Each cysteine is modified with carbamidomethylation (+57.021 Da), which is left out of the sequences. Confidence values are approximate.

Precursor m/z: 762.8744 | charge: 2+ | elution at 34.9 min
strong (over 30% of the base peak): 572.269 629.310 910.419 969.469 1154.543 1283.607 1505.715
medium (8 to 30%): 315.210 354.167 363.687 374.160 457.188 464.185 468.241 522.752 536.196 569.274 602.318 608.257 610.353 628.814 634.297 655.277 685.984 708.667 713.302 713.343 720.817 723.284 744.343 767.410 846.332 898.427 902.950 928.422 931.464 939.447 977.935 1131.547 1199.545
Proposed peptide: QLEGQSDLGFAGFR
ID confidence: 90%
Modified residues: none
Molecular formula: C67H101N19O22
Calculated mass: 1523.7369 Da
Precursor mass error: -1.7 ppm
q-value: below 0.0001
Taxon: Escherichia coli
Residues the ladder does not order: Q1-E3, G4-Q5, S6-D7, L8-G9, F10-R14
Peak assignments: 767.410 [y7] | 969.469 [y9] | 1154.543 [y11] | 928.422 [b9] | 354.167 [b3-NH3] | 910.419 [b9-H2O]

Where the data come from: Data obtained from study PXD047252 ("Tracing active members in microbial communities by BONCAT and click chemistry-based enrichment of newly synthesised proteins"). Species in the dataset: Saccharomyces cerevisiae and Escherichia coli str. K-12 substr. W3110. The sample: extract: newly synthesised protein eluate (amino acid-blocked streptavidin beads). The proteins had been digested by trypsin. Acquired on Bruker Daltonics timsTOF series.